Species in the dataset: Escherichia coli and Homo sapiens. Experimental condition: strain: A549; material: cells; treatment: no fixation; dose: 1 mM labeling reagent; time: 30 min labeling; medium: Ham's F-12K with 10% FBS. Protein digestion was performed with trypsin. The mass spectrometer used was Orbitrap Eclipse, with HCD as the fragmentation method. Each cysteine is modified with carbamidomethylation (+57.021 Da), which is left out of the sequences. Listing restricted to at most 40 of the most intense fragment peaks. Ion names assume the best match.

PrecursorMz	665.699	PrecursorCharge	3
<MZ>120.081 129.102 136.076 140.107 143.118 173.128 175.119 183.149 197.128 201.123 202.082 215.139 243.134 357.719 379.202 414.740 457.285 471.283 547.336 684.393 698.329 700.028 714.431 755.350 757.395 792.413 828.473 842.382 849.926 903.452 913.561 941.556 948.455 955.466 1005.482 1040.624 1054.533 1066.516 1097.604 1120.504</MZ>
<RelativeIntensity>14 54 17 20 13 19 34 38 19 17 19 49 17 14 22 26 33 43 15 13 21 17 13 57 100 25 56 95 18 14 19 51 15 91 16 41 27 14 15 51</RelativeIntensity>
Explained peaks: [(175.119, "y1 +R"), (698.329, "y6"), (755.350, "y7 +G"), (842.382, "y8 +S"), (955.466, "y9 +L"), (1054.533, "y10 +V"), (714.431, "b5"), (357.719, "b5++"), (828.473, "b6 +N"), (414.740, "b6++"), (941.556, "b7 +I"), (471.283, "b7++"), (1040.624, "b8 +V"), (913.561, "a7"), (173.128, "LS-CO internal"), (201.123, "LS internal"), (202.082, "SGG internal"), (120.081, "imm(F)"), (136.076, "imm(Y)")]
Best match: RPLYK[Propionyl]NIVLSGGSTMFR (confidence 90%)
Modifications: propionylation on K5; Monoisotopic mass: 1994.0772 Da; Share of listed intensity explained: 54%; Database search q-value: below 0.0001; Species: Homo sapiens; Neutral mass: 1994.075 Da